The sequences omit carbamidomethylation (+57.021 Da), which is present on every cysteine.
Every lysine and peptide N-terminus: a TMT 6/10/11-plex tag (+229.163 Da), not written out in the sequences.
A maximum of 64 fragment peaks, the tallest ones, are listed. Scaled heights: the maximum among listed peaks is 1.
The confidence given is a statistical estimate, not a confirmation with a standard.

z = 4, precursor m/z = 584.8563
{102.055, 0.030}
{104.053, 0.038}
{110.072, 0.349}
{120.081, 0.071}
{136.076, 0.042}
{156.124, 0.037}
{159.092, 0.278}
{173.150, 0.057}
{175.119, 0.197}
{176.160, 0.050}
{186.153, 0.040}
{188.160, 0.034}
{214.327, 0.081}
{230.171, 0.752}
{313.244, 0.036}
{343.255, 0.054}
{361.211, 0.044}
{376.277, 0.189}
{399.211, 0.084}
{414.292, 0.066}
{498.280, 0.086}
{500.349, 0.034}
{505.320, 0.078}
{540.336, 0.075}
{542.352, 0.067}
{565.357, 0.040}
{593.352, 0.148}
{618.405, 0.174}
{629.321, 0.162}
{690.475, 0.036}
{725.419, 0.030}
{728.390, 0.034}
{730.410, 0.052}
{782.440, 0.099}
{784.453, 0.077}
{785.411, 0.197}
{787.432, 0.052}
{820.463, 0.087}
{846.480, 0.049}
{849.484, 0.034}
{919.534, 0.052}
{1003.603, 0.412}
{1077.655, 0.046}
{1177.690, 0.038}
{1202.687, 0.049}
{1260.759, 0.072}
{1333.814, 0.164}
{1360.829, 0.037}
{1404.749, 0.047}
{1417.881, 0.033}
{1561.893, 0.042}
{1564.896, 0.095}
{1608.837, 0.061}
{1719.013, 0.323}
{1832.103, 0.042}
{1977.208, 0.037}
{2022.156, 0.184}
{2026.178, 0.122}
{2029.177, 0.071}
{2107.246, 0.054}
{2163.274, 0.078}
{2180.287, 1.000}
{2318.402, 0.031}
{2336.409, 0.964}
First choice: MKGLN(+0.98)GKVSDLEK [98%]
Modified residues: deamidation on N5; Theoretical neutral mass: 2335.3956 Da; Precursor error: +0.2 ppm; Backbone bonds with an ion: 7 of 12; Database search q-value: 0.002; Source protein: Spectrin alpha chain, non-erythrocytic 1 (SPTAN1, Q13813); Protein positions: 1951-1963; Measured neutral mass: 2335.396 Da; Order not shown by the fragments: K2-N5, G6-K7, S9-D10
Fragment ions:
* 102.055 = imm(E)
* 104.053 = imm(M)
* 230.171 = cleaved tag
* 361.211 = b1
* 376.277 = y1
* 505.320 = y2
* 618.405 = y3
* 690.475 = a2
* 820.463 = y5
* 919.534 = y6
* 1003.603 = b5
* 1333.814 = y8
* 1417.881 = b7
* 1719.013 = b10
* 1832.103 = b11
* 2336.409 = prec

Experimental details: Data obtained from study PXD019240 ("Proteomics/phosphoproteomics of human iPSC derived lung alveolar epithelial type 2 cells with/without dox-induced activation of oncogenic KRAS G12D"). Sample origin: Homo sapiens. The sample: strain: iPSC line with NKX2-1 GFP and SFTPC tdTomato reporters; material: iPSC-derived alveolar epithelial type 2 cells; genotype: doxycycline-inducible KRAS G12D in AAVS1; extract: whole proteome; tmt mix: doxycycline vs vehicle. Digestion protease: trypsin. Note that the instrument was Q Exactive HF-X. Processing: isotope clusters collapsed and converted to charge 1; other peaks left as measured.